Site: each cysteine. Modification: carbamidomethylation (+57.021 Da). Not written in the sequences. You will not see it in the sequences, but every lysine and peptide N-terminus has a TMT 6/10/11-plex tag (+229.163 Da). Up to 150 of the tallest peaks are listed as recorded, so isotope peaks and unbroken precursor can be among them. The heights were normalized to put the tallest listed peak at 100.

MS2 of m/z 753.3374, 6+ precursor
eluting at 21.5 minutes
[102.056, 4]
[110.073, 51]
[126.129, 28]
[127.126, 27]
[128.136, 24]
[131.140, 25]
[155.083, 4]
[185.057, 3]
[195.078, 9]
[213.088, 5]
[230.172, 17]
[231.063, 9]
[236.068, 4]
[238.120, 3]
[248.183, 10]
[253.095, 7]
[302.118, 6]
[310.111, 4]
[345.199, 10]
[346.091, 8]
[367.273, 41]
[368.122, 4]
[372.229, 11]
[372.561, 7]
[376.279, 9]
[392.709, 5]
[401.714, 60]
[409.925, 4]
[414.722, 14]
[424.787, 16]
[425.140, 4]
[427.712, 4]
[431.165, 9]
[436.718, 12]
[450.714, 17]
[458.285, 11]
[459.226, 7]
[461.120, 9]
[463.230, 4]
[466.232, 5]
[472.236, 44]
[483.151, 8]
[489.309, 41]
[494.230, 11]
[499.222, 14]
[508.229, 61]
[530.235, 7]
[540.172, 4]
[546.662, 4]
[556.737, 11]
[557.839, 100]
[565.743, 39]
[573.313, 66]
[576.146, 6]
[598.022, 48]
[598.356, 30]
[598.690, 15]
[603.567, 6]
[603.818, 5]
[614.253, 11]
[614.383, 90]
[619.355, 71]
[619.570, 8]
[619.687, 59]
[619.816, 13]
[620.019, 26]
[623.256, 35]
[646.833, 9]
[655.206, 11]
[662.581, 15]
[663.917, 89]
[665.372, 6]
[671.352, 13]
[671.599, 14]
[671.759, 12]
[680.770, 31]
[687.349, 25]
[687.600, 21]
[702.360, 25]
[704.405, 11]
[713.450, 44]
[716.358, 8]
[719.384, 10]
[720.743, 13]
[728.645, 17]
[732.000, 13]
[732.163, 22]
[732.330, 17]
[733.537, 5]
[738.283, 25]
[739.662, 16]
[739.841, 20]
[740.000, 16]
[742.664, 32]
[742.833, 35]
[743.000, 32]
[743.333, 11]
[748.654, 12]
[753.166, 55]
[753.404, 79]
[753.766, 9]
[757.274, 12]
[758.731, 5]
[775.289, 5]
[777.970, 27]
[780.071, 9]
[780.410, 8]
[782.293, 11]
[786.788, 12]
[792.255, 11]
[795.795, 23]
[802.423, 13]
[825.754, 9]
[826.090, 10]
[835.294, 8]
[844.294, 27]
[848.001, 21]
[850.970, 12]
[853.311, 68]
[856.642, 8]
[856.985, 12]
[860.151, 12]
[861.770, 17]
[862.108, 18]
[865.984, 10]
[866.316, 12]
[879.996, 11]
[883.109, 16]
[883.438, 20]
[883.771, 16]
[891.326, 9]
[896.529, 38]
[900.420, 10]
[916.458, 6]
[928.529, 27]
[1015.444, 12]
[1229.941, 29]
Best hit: DLDEM(ox)DDDDDDDDVGDHDDDHPGM(ox)EVVLHEDKK
Estimated confidence: 0.95
Calculated monoisotopic mass: 4513.9378 Da; Precursor mass error: +9.5 ppm; Intensity explained: 44%; Bond coverage: 18 of 32; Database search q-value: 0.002; Organism: Homo sapiens
Identified fragments:
376.279	y1
733.537	y2
367.273	y2^2
424.787	y3^2
489.309	y4^2
557.839	y5^2
372.229	y5^3
614.383	y6^2
409.925	y6^3
663.917	y7^2
713.450	y8^2
777.970	y9^2
879.996	y11^2
928.529	y12^2
619.355	y12^3
780.071	y16^3
825.754	y17^3
883.109	y19^3
345.199	b1
458.285	b2
573.313	b3
702.360	b4
848.001	y11-CH4SO^2
896.529	y12-CH4SO^2
900.420	b6-CH4SO
1015.444	b7-CH4SO
302.118	int(PGM(ox))
346.091	int(DDD)
368.122	int(DHD)
431.165	int(PGM(ox)E)
461.120	int(DDDD)
483.151	int(DHDD)
530.235	int(PGM(ox)EV)
102.056	E immonium
110.073	H immonium
230.172	cleaved tag
126.129	reporter
127.126	reporter
128.136	reporter
131.140	reporter
372.561	y5^3 M+1
619.687	y12^3 M+1
620.019	y12^3 M+2
780.410	y16^3 M+1
826.090	y17^3 M+1
883.438	y19^3 M+1
883.771	y19^3 M+2

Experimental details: The sample was sourced from Homo sapiens. Experimental condition: strain: NCI-H1155; material: cells; health: lung cancer cell line; dose: 1 µM; time: 3 h; extract: IMAC phosphopeptide enrichment; tmt channels: DMSO vehicle, foretinib, cabozantinib (duplicates each). Digested with trypsin. Instrument used: Q Exactive.